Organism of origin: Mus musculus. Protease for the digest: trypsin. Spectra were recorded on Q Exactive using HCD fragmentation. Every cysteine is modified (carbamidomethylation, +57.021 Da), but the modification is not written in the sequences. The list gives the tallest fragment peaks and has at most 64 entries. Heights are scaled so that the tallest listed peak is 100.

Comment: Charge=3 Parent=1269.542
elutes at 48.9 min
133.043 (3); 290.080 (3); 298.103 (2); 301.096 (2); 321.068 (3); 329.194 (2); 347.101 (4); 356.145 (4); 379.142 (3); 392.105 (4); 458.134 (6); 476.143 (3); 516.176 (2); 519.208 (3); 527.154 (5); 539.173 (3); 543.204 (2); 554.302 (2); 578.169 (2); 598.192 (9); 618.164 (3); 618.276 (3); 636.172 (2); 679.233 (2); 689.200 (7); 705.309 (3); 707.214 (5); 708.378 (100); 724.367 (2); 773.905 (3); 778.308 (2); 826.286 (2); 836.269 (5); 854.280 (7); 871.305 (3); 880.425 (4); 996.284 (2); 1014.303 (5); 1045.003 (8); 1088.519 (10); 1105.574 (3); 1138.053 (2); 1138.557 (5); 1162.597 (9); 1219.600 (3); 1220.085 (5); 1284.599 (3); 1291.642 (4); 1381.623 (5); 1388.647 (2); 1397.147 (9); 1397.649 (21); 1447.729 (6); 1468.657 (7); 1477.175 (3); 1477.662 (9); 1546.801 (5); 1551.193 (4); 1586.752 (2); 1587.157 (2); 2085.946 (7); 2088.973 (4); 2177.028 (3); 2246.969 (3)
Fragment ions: 133.043 = imm. C(cam); 290.080 = int EC; 298.103 = b3-H2O; 321.068 = int CC; 329.194 = y3; 347.101 = int GEC; 356.145 = int PEE; 379.142 = int CAF; 392.105 = int CCA; 458.134 = b4-H2O; 476.143 = b4; 516.176 = int CPEE; 519.208 = int PEEY; 539.173 = int CCAF; 543.204 = int PNSED; 554.302 = y5; 618.164 = b5-H2O; 618.276 = int PEEYV; 636.172 = b5; 689.200 = b6-H2O; 705.309 = int PEEYVS; 707.214 = b6; 708.378 = y7; 724.367 = y15++; 773.905 = y16++; 826.286 = a7; 836.269 = b7-H2O; 854.280 = b7; 880.425 = y9; 1014.303 = b8; 1045.003 = y21++; 1088.519 = y22++; 1105.574 = y11; 1138.053 = y23++; 1138.557 = y23++ isotope; 1162.597 = y12; 1219.600 = y24++; 1291.642 = y13; 1388.647 = y27-NH3++; 1397.147 = y27++; 1397.649 = y27++ isotope; 1447.729 = y15; 1468.657 = y28-NH3++; 1477.175 = y28++; 1546.801 = y16; 2088.973 = y21
Match: EGECCAFCPEEYVSPNSEDVGVEGPKGDPGPQGPR
How sure: 99%
Modified residues: only the fixed ones | Chemical formula: C158H236N44O60S3 | Matched intensity: 81% | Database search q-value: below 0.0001 | Protein match: Collagen alpha-1(I) chain (Col1a1, P11087) | Position in protein: 79-113 | Species: Mus musculus | Neutral mass: 3805.604 Da